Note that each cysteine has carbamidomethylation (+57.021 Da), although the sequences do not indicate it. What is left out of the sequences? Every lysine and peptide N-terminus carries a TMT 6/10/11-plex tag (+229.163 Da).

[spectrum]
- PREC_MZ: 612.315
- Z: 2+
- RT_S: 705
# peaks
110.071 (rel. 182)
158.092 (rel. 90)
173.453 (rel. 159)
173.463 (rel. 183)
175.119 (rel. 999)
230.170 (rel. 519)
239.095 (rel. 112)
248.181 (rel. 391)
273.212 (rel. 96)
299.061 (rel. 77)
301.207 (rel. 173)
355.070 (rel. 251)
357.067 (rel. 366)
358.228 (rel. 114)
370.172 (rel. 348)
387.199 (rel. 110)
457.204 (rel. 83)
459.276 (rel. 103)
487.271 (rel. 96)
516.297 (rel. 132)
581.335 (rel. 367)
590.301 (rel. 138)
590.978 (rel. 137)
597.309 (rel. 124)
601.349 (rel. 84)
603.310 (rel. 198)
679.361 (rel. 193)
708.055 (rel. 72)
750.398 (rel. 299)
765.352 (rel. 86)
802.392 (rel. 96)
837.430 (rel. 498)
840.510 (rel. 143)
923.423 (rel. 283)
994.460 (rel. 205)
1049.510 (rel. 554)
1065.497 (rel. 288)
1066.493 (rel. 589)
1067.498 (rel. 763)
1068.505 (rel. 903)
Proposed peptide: AGTGYASPDR, probability 0.99
Modifications: only the fixed ones
Chemical formula: C49[13C]4H83N14[15N]O18
Monoisotopic mass: 1222.6145 Da
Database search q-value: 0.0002
Protein's organism: Homo sapiens
Neutral mass: 1222.615 Da
Order not fixed by the main ion series: P8-D9
Labelled peaks: y1-NH3 (158.092) | y1 (175.119) | cleaved tag (230.170) | a1 (273.212) | b1 (301.207) | b2 (358.228) | y3-NH3 (370.172) | y3 (387.199) | y4-NH3 (457.204) | b3 (459.276) | b4 (516.297) | p-H2O^2 (603.310) | b5 (679.361) | b6 (750.398) | y7 (765.352) | b7 (837.430) | y9 (923.423) | b9 (1049.510)

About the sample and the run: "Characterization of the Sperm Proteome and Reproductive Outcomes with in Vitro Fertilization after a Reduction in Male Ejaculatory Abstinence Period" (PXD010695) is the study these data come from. The origin of the sample is Homo sapiens. Experimental condition: material: sperm from semen; clinical group: normal. Enzyme used for proteolysis: trypsin. Recorded with HCD fragmentation (instrument: Orbitrap Fusion).